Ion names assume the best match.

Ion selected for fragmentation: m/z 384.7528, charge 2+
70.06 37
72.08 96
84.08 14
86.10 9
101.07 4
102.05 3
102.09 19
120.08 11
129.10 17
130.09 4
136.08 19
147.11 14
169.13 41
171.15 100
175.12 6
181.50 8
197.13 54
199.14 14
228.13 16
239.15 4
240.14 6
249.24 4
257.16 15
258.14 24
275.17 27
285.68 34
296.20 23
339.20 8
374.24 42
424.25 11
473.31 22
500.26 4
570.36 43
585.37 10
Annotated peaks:
ion	m/z
y1 +K	147.11
y2 +Q	275.17
y3 +V	374.24
y4 +V	473.31
y5 +P	570.36
y5++	285.68
b2 +VV	199.14
b3 +P	296.20
y1-H2O	129.10
y1-NH3	130.09
y2-H2O	257.16
y2-NH3	258.14
a2	171.15
int. VP-CO	169.13
int. VP	197.13
int. VQ	228.13
int. PVVQ	424.25
imm(P)	70.06
imm(V)	72.08
imm(K-NH3)	84.08
imm(Q)	101.07
Best match: VVPVVQK - 99%
Modifications: none | Formula: C36H65N9O9 | Calculated monoisotopic mass: 767.4905 Da | Precursor mass error: +0.7 ppm | Bond coverage: 5 of 6 | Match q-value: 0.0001 | From protein: Dihydropteroate synthase (TGME49_259550, A0A125YMN5) | Species: Toxoplasma gondii | Measured neutral mass: 767.491 Da

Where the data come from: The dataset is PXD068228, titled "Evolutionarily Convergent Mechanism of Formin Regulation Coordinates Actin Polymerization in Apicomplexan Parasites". Source species: Toxoplasma gondii ME49. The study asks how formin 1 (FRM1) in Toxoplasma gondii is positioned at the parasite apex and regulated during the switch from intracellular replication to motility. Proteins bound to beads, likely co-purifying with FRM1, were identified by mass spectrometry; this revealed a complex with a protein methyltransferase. The digesting enzyme was trypsin. The instrument used was Orbitrap Eclipse.